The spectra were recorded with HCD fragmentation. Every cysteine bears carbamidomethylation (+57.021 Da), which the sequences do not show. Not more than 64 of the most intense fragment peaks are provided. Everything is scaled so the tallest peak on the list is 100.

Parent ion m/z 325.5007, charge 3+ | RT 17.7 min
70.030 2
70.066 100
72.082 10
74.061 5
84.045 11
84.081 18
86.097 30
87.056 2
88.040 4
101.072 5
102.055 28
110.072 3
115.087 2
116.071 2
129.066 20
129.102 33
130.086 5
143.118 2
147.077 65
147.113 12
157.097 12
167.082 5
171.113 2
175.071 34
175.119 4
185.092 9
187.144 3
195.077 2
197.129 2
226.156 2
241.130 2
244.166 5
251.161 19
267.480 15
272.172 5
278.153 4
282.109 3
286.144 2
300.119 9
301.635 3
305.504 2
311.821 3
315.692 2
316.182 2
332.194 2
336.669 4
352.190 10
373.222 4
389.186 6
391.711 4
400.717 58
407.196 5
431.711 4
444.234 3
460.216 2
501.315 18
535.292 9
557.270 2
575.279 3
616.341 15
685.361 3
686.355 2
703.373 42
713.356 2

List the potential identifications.
- SSPSDTRPK: 0.99

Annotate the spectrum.
70.066 [P immonium]; 74.061 [y1^2]; 84.081 [K-17 immonium]; 88.040 [D immonium]; 129.102 [y1-18]; 130.086 [y1-17]; 147.077 [a2]; 147.113 [y1]; 157.097 [int(SP-28)]; 167.082 [int(SP-18)]; 175.071 [b2]; 185.092 [int(SP)]; 226.156 [y2-18]; 244.166 [y2]; 251.161 [y4^2]; 267.480 [y7^3]; 282.109 [int(PSD-18)]; 300.119 [int(PSD)]; 352.190 [y6^2]; 391.711 [y7-18^2]; 400.717 [y7^2]; 444.234 [y8^2]; 460.216 [int(SDTR)]; 501.315 [y4]; 557.270 [int(PSDTR)]; 616.341 [y5]; 685.361 [y6-18]; 703.373 [y6]